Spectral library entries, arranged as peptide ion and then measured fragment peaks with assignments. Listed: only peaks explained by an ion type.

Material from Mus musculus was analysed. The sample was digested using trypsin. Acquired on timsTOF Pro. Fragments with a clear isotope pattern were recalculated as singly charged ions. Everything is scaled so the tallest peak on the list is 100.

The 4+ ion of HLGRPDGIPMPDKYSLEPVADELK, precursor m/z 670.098
846.4567,100% b8
771.4214,71% y7
472.2572,59% b9^2
676.3598,52% b6
537.7781,44% b10^2
575.3015,39% y5
1559.7742,39% b14-H2O
504.2717,29% y4
512.2361,25% internal-PVADE
1074.5515,24% b10
1664.8184,17% b15
824.4100,17% b15-NH3^2
316.1129,15% internal-ADE
423.7347,15% b8^2
696.3702,12% y12^2
2004.0132,10% b18
494.2253,9% internal-DKYS
1263.6611,9% y11
338.6765,9% b6^2
251.1465,9% b2
753.4019,8% y7-H2O
487.2318,8% y4-NH3
643.8145,7% b12^2
Assignment confidence: high